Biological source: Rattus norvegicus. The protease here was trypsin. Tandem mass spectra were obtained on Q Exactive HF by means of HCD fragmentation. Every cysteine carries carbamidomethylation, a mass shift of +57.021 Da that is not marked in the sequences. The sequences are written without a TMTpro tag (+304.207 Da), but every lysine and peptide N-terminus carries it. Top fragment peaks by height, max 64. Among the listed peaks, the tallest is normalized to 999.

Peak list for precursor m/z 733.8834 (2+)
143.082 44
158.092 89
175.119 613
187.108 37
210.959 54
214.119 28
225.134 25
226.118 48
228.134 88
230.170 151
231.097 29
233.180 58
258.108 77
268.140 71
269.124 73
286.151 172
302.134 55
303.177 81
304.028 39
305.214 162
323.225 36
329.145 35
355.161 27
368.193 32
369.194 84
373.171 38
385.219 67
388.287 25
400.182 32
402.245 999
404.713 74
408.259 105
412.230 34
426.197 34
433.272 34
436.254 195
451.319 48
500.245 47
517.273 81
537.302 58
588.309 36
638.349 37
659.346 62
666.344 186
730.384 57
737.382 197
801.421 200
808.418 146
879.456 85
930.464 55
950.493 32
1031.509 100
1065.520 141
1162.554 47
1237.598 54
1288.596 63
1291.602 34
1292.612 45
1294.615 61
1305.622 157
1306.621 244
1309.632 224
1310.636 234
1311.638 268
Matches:
- MTEAAAADVQR (prob. 99%)
Modified residues: only the fixed ones
Calculated monoisotopic mass: 1465.7520 Da
Explained intensity: 64%
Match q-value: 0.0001
Protein match: Cytosolic non-specific dipeptidase (Cndp2, Q6Q0N1)
Location: 44-54
Protein's organism: Rattus norvegicus
Precursor neutral mass: 1465.752 Da
Ions assigned:
143.082: int AA
158.092: y1-NH3
175.119: y1
214.119: int AAA
228.134: int VQ
231.097: int TE
258.108: int AAD
286.151: y2-NH3
302.134: int TEA
303.177: y2
305.214: whole tag
329.145: int AAAD
373.171: int TEAA
385.219: y3-NH3
402.245: y3
408.259: a1
436.254: b1
500.245: y4-NH3
517.273: y4
537.302: b2
588.309: y5
638.349: a3
659.346: y6
666.344: b3
730.384: y7
737.382: b4
801.421: y8
808.418: b5
879.456: b6
930.464: y9
950.493: b7
1031.509: y10
1065.520: b8